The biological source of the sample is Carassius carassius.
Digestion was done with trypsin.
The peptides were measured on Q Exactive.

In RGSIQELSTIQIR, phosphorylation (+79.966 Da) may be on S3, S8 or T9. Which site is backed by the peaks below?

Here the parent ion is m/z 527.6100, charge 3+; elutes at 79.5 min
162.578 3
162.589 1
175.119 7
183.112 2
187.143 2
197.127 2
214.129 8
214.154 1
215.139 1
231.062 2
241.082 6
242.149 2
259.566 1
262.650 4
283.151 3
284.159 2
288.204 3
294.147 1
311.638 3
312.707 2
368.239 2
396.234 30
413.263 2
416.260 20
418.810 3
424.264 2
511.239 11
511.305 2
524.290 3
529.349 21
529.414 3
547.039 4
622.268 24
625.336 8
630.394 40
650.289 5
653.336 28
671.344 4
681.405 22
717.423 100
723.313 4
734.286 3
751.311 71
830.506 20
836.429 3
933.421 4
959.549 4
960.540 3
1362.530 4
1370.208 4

The modification is located at S3, i.e. RGS(ph)IQELSTIQIR. Checked against b5 at 622.268, y6 at 717.423 and b6 at 751.311: S3 fits, no fit for S8. The ions y5 at 630.394, y6 at 717.423 and b6 at 751.311 fit S3 and not T9.

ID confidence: 99%
Interpreted peaks: {"717.423": "y6", "751.311": "b6", "630.394": "y5", "396.234": "b4-H3PO4", "653.336": "b6-H3PO4", "622.268": "b5", "529.349": "y4", "830.506": "y7", "416.260": "y3", "214.129": "b2", "175.119": "y1", "959.549": "y8", "262.650": "b5-H3PO4(2+)", "933.421": "b8-H2O", "723.313": "a6", "283.151": "b3-H3PO4", "311.638": "b5(2+)", "524.290": "b5-H3PO4", "734.286": "b6-NH3", "288.204": "y2", "197.127": "TI-H2O internal", "187.143": "TI-CO internal", "242.149": "IQ internal", "215.139": "TI internal", "214.154": "IQ-CO internal"}